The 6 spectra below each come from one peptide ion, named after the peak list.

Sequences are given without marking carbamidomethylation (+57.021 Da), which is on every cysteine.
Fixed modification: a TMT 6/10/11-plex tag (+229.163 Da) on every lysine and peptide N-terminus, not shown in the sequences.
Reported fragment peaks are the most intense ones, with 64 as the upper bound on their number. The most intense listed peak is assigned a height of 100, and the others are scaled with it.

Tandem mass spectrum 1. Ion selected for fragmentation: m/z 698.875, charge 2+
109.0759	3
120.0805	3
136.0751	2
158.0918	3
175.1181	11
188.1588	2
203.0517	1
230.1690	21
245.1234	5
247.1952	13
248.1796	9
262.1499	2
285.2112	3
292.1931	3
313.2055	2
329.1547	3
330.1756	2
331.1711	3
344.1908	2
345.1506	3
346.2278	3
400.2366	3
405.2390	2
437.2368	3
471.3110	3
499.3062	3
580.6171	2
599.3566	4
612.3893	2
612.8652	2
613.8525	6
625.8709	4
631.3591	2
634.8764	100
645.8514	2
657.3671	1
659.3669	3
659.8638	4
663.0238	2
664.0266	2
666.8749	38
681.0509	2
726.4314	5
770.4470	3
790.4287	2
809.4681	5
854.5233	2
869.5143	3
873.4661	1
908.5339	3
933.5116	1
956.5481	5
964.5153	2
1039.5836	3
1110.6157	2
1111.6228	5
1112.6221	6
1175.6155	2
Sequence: M(+15.99)SVLNM(+15.99)VVSR
Confidence: probable, 90%
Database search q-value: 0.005 | Protein match: Pre-rRNA-processing protein TSR1 homolog (Tsr1, Q5SWD9) | Protein's organism: Mus musculus
Ion assignments: 666.87: prec-CH4SO^2, 230.17: cleaved tag, 175.12: y1, 245.12: y2-NH3, 956.55: y9-CH4SO, 726.43: b5-CH4SO, 869.51: y8-CH4SO, 400.24: b2-CH4SO, 158.09: y1-NH3, 770.45: y7-CH4SO, 499.31: b3-CH4SO, 612.39: b4-CH4SO, 344.19: y3-NH3, 262.15: y2, 790.43: b5, 873.47: b6-CH4SO, 933.51: y8, 657.37: y6-CH4SO

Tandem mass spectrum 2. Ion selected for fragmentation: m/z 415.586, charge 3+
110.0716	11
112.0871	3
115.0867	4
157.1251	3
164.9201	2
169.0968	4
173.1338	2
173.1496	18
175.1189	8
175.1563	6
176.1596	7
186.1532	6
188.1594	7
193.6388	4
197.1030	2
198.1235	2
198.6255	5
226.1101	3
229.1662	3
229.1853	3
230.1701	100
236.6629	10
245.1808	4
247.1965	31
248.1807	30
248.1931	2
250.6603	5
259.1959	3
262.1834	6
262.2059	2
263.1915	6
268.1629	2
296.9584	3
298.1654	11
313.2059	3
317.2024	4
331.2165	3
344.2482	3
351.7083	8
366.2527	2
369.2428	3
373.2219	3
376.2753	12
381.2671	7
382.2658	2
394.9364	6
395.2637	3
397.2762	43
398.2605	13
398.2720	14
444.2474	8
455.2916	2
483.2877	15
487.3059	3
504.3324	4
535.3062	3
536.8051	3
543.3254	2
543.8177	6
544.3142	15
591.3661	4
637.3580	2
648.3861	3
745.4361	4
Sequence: RNPGSQK
Confidence: probable, 90%
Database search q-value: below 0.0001 | Protein match: Phosphorylase b kinase regulatory subunit beta (Phkb, Q7TSH2) | Protein's organism: Mus musculus
Ion assignments: 230.17: cleaved tag, 483.29: b2-NH3, 376.28: y1, 250.66: b2^2, 591.37: y3, 504.33: y2, 745.44: y5, 193.64: b1^2, 487.31: y2-NH3, 112.09: R-NH3 immonium, 648.39: y4, 373.22: y5^2, 637.36: b4-NH3

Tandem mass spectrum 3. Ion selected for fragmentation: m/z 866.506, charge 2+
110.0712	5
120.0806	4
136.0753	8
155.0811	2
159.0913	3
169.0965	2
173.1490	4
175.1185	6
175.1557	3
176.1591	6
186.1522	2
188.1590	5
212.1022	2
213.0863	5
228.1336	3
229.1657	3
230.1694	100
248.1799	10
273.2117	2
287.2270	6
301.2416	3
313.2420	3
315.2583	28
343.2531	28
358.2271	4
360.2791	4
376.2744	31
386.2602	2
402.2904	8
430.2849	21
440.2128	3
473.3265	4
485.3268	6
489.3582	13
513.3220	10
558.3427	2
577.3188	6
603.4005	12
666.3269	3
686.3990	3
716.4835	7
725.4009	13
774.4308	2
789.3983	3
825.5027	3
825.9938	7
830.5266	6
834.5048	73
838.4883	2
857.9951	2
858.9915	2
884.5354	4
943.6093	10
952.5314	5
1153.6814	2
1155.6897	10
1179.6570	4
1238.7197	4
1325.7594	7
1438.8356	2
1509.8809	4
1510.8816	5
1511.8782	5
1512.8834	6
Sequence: ISM(+15.99)PDLNLNLK
Confidence: secure, 99%
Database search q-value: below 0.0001 | Protein match: AHNAK nucleoprotein (Ahnak, E9Q616) | Protein's organism: Mus musculus
Ion assignments: 230.17: cleaved tag, 834.50: prec-CH4SO^2, 376.27: y1, 315.26: a1, 343.25: b1, 430.28: b2, 725.40: b5-CH4SO, 489.36: y2, 603.40: y3, 513.32: b3-CH4SO, 1155.69: y8, 943.61: y6, 402.29: a2, 1325.76: y10-CH4SO, 716.48: y4, 577.32: b3, 830.53: y5, 952.53: b7-CH4SO, 1179.66: b9-CH4SO, 1238.72: y9-CH4SO, 440.21: internal PDLN, 789.40: b5, 838.49: b6-CH4SO, 858.00: prec-NH3^2

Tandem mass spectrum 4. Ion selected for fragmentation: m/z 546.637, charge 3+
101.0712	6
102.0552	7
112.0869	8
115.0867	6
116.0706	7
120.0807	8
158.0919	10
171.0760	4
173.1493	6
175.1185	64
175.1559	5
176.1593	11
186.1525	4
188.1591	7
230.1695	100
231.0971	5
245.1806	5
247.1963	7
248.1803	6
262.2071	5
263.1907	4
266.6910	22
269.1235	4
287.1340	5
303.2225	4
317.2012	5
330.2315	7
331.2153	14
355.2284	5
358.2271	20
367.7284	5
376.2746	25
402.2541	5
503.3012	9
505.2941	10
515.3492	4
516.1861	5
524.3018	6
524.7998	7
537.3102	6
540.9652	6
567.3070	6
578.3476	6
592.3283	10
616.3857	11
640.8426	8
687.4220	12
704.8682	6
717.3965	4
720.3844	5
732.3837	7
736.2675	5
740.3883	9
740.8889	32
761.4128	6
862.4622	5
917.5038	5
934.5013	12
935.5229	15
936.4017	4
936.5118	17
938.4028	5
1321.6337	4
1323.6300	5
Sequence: QFSQQEEKR
Confidence: secure, 99%
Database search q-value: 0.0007 | Protein match: Serine/threonine-protein kinase 10 (Stk10, O55098) | Protein's organism: Mus musculus
Ion assignments: 230.17: cleaved tag, 175.12: y1, 266.69: y2^2, 358.23: b1, 331.22: y3^2, 158.09: y1-NH3, 592.33: b3, 505.29: b2, 112.09: R-NH3 immonium, 120.08: F immonium, 640.84: y8^2, 102.06: E immonium, 330.23: a1, 567.31: y7^2, 540.97: prec-NH3^3, 101.07: Q immonium, 720.38: b4, 515.35: y2-NH3

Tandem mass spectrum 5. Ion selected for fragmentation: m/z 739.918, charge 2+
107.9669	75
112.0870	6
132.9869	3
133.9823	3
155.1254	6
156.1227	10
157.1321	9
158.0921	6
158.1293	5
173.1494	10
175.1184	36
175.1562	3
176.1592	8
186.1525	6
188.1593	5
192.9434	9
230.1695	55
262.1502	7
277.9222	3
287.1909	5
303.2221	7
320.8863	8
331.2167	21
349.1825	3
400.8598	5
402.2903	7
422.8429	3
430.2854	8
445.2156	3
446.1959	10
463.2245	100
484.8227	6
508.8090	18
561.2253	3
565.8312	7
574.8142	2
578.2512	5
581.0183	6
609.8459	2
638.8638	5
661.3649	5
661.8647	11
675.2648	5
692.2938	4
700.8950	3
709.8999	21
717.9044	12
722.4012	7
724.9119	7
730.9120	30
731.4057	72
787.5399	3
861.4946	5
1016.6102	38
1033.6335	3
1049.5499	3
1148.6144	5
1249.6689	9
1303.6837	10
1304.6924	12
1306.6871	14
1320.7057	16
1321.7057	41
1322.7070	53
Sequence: TVKNDNSSR
Confidence: secure, 99%
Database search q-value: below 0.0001
Ion assignments: 463.22: y4, 731.41: prec-NH3^2, 230.17: cleaved tag, 1016.61: b5, 175.12: y1, 730.91: prec-H2O^2, 331.22: b1, 508.81: b5^2, 446.20: y4-NH3, 430.29: b2, 303.22: a1, 262.15: y2, 565.83: b6^2, 402.29: a2, 158.09: y1-NH3, 112.09: R-NH3 immonium, 578.25: y5, 675.26: y6-NH3, 1148.61: y8, 692.29: y6, 787.54: b3, 349.18: y3, 1049.55: y7, 561.23: y5-NH3, 445.22: y4-H2O, 574.81: y8^2

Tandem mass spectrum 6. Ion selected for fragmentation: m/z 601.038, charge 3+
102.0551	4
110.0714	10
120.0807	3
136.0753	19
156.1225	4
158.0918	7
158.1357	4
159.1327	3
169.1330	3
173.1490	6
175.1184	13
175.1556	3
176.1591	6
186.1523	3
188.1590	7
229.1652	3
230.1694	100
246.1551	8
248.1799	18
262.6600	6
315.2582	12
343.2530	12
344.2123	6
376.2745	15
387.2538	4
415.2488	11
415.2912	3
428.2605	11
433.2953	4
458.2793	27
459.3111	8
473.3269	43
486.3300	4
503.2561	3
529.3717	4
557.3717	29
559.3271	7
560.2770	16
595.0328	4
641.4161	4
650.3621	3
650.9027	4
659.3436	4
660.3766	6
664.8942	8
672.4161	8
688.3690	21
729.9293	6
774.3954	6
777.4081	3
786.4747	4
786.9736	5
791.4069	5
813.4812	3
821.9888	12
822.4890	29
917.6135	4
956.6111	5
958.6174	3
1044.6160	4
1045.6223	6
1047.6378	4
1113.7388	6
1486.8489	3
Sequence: IDTEPVSKPK
Confidence: secure, 99%
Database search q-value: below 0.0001 | Protein match: CD2-associated protein (Cd2ap, Q9JLQ0) | Protein's organism: Mus musculus
Ion assignments: 230.17: cleaved tag, 473.33: y2, 557.37: y6^2, 458.28: b2, 688.37: b4, 376.27: y1, 343.25: b1, 315.26: a1, 672.42: y8^2, 459.31: y4^2, 664.89: b8^2, 559.33: b3, 1113.74: y6, 729.93: y9^2, 660.38: a4, 595.03: prec-H2O^3, 917.61: y4, 641.42: internal PVSK, 102.06: E immonium

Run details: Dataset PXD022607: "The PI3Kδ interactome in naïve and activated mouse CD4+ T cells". Source species: Mus musculus. Affinity purification of biotin-tagged PI3K p110δ from primary mouse CD4+ T cells, compared with control purifications from BirA-only mice, identifies the p110δ interactome. Purifications from unstimulated and TCR-stimulated cells were compared, and the interactome of naïve CD4+ T cells was compared with that of IL-2-expanded T cell blasts. Three independent experiments were TMT10plex-labelled and pooled. Sample details: material: CD4+ T cell blasts; extract: streptavidin affinity purification; mixed: p110δ-AviTag vs control pull-down, unstimulated vs TCR-stimulated. Enzyme used for proteolysis: trypsin. Data were collected with HCD fragmentation on Q Exactive Plus.